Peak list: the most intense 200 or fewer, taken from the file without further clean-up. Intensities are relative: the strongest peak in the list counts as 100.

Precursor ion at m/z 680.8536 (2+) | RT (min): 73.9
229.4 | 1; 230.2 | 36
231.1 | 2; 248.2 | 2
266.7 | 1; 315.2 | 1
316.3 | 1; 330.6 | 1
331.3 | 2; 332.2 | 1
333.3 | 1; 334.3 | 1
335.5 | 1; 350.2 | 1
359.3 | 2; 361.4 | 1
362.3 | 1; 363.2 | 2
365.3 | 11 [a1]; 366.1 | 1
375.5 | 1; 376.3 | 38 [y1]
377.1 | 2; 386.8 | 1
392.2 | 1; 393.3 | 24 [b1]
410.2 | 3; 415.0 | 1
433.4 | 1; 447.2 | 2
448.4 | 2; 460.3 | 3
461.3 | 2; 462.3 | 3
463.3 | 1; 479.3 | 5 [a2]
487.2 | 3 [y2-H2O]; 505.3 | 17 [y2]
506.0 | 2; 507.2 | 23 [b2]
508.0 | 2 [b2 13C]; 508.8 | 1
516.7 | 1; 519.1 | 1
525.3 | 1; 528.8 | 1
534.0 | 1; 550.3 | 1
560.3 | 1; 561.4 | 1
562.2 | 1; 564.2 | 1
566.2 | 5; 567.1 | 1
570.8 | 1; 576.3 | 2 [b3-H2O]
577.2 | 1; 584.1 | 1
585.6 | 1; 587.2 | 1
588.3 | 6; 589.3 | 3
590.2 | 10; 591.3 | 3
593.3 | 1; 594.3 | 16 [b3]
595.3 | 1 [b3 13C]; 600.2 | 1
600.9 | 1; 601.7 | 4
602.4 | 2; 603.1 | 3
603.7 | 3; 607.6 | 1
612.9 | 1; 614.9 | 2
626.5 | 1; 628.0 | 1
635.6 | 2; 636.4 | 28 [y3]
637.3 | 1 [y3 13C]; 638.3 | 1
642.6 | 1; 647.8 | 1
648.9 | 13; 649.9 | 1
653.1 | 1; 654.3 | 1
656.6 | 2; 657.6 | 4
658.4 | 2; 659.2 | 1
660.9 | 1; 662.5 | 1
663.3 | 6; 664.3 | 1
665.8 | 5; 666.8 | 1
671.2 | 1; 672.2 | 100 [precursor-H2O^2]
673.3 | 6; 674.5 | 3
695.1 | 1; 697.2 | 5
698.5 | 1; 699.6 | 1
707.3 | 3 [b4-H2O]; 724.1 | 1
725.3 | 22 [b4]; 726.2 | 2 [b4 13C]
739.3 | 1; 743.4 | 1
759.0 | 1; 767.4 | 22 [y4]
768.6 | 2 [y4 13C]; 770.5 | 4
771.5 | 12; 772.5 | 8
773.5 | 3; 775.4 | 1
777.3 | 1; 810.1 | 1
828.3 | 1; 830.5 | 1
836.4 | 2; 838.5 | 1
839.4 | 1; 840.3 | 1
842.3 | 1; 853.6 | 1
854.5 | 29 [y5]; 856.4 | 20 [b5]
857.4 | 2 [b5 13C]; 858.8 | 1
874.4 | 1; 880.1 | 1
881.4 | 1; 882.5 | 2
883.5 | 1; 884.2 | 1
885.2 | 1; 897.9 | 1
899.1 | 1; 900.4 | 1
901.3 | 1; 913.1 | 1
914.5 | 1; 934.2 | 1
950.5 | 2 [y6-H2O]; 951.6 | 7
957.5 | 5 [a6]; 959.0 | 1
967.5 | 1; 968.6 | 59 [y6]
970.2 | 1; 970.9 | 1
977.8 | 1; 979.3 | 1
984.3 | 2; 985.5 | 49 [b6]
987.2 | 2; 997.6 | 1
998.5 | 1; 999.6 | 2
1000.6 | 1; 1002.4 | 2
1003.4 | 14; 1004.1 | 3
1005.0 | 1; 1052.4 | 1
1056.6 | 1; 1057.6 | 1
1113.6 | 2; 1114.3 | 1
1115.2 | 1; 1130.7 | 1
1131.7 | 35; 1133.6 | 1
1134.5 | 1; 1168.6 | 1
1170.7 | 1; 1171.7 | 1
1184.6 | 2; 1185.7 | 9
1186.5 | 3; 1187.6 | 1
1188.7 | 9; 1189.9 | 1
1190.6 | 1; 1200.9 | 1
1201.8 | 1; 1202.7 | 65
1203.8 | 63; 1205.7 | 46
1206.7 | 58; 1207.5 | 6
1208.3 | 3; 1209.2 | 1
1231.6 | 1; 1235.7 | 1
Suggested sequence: [TMT6plex]-YNSMMEK[TMT6plex]
Reliability: 99%
PTMs: a TMT 6/10/11-plex tag on the N-terminus and a TMT 6/10/11-plex tag on K7
Calculated monoisotopic mass: 1359.6932 Da
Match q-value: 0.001
Protein's organism: Paratrimastix pyriformis
Specificity: one end was not made by the enzyme
Order taken from the database: none

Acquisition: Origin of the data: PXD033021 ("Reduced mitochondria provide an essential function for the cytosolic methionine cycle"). This sample is of Paratrimastix pyriformis origin. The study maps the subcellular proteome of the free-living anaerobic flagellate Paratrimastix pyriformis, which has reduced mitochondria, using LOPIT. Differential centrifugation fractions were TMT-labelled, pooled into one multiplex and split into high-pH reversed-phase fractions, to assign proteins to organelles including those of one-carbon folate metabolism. Sample details: material: cells; tmt channels: differential centrifugation subcellular fractions (LOPIT). The protein sample was treated with trypsin for digestion. Spectra from Orbitrap Fusion, fragmentation method CID. Fragment masses are of low resolution, good to about 0.5 m/z.